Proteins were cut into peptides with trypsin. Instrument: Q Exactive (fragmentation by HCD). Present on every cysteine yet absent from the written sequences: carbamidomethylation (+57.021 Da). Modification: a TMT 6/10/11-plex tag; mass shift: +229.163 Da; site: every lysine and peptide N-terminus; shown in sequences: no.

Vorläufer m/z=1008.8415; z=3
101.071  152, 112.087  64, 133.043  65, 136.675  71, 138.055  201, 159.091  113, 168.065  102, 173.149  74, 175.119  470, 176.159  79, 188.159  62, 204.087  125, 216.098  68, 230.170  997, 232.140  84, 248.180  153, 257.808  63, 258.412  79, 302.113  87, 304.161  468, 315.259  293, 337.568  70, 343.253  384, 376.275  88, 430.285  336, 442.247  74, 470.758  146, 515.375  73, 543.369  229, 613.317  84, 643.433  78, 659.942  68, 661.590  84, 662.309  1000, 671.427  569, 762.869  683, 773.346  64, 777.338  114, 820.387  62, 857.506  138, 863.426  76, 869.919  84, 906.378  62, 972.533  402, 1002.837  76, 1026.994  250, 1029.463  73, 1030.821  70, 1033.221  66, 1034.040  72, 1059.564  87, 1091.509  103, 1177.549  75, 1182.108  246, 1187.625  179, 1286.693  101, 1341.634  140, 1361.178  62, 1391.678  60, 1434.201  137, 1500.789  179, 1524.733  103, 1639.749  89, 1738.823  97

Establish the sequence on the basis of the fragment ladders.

Converting the precursor at m/z 1008.8415 (3+) to neutral mass gives 3023.503 Da.

Series: y; read from: C-terminus; start: water plus a proton (19.018):
y1 175.119: +156.101 = R
y2 304.161: +129.042 = E
y ion 662.309: +358.148 = a gap of unknown composition
y ion 777.338: +115.029 = D
y ion 906.378: +129.040 = E
y ion 1524.733: +618.355 = a gap of unknown composition
y ion 1639.749: +115.016 = D
y ion 1738.823: +99.074 = V
From: last y ion; to: whole peptide (MH+); difference: 1285.69 = a gap of unknown composition

b ions in order from the N-terminus, measured from a proton (1.007):
b1 343.253: +342.246 = L/I with the terminal +229.16
b2 430.285: +87.032 = S
b3 543.369: +113.084 = L/I
b4 671.427: +128.058 = Q
b5 857.506: +186.079 = W
b6 972.533: +115.027 = D
b7 1059.564: +87.031 = S
b8 1187.625: +128.061 = Q
b9 1286.693: +99.068 = V
b11 1500.789: +214.096 = maybe D + V; order not shown

That gives LSLQWDSQVVD<gap 618.355>ED<gap 358.148>ER; these steps do not settle the rest. L is written for L/I.

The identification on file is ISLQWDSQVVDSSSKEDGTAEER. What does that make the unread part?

Gap 618.355 -> SSSK(+229.16) (618.354)
Gap 358.148 -> GTAE (358.149)
Peptide mass: 3023.509 Da (calculated).

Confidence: near certain
What each peak is:
- y_1, 175.119
- y_2, 304.161
- y_6, 662.309
- y_7, 777.338
- y_8, 906.378
- y_12, 1524.733
- y_12²⁺, 762.869
- y_13, 1639.749
- y_13²⁺, 820.387
- y_14, 1738.823
- y_14²⁺, 869.919
- y_17²⁺, 1026.994
- y_19²⁺, 1177.549
- y_22²⁺, 1341.634
- b_1, 343.253
- b_2, 430.285
- b_3, 543.369
- b_4, 671.427
- b_5, 857.506
- b_6, 972.533
- b_7, 1059.564
- b_8, 1187.625
- b_9, 1286.693
- b_11, 1500.789
- b_17²⁺, 1182.108
- b_21²⁺, 1361.178
- a_1, 315.259
- a_3, 515.375
- a_4, 643.433
- precursor-H2O³⁺, 1002.837
- internal SQ, 216.098
- internal WD, 302.113
- imm(Q), 101.071
- imm(R-NH3), 112.087
- imm(W), 159.091
- whole tag, 230.170